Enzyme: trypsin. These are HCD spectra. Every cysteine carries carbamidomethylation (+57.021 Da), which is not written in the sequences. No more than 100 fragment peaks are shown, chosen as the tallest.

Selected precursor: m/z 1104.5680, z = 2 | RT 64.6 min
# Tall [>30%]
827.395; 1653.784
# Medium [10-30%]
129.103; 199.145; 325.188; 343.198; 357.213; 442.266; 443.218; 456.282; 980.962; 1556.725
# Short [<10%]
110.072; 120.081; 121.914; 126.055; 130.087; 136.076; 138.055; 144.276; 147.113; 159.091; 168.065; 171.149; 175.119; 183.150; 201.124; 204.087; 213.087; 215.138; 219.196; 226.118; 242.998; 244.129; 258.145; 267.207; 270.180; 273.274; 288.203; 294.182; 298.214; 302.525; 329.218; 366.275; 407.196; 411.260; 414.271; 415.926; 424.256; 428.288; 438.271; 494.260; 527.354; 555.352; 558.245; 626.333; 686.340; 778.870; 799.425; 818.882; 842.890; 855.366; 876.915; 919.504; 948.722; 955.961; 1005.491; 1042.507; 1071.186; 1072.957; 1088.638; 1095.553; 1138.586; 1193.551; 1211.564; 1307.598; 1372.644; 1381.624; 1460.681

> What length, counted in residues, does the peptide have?
It contains 20 residues.

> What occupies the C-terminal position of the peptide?
R = arginine.

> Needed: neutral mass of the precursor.
The neutral mass is 2207.121 Da, from (m/z − 1.00728) × 2.

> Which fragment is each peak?
110.072	H immonium
159.091	W immonium
171.149	a2
175.119	y1
199.145	b2
244.129	internal KD
258.145	internal SGL
298.214	b3
343.198	internal VVSG
357.213	internal DLK
414.271	a5
424.256	b5-H2O
442.266	b5
443.218	y3
527.354	a6
555.352	b6
558.245	y4
686.340	y5
778.870	y13^2+
799.425	y6
818.882	y14-NH3^2+
827.395	y14^2+
955.961	y17^2+
1005.491	y18^2+
1042.507	y8
1095.553	precursor-H2O^2+
1211.564	y9-NH3
1372.644	y11
1556.725	y13
1653.784	y14

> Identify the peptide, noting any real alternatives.
1. VVVSGLPPSGSWQDLKDHMR (99%)

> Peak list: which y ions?
y1, y3, y4, y5, y6, y8, y11, y13, y14, y17 and y18.

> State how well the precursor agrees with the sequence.
Compared with the calculated m/z (1104.5651), the error amounts to +2.6 ppm.

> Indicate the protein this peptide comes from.
Serine/arginine-rich splicing factor 1 (SRSF1, Q07955), residues 123 to 142.

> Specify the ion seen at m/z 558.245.
The ion at m/z 558.245 is y4, corresponding to the last 4 residues (DHMR), charge 1+.